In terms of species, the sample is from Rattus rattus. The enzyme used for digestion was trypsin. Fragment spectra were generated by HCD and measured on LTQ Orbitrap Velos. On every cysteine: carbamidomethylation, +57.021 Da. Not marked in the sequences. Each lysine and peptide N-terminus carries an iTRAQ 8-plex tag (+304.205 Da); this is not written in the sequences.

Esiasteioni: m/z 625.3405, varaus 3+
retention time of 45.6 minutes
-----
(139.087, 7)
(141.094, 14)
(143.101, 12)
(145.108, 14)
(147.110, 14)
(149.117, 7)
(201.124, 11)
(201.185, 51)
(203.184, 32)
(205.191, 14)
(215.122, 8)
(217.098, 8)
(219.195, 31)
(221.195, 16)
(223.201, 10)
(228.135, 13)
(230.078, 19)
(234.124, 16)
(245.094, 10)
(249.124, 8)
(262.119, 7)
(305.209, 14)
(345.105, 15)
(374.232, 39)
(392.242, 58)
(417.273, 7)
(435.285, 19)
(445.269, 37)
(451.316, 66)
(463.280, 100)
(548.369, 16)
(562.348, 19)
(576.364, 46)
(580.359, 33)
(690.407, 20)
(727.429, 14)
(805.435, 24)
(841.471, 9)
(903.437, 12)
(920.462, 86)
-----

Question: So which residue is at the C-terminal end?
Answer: Lysine, symbol K.

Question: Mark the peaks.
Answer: [(451.316, "y1 +K"), (580.359, "y2 +E"), (727.429, "y3 +F"), (841.471, "y4 +N"), (392.242, "b1 +S"), (463.280, "b2 +A"), (576.364, "b3 +L"), (690.407, "b4 +N"), (805.435, "b5 +D"), (920.462, "b6 +D"), (562.348, "y2-H2O"), (445.269, "b2-H2O"), (903.437, "b6-NH3"), (435.285, "a2"), (548.369, "a3"), (228.135, "LN internal"), (230.078, "ND internal"), (234.124, "NF-CO internal"), (262.119, "NF internal"), (345.105, "NDD internal"), (305.209, "intact tag")]

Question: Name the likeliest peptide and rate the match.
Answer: SALNDDINFEK
Confidence: high

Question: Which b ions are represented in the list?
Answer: b1, b2, b3, b4, b5 and b6.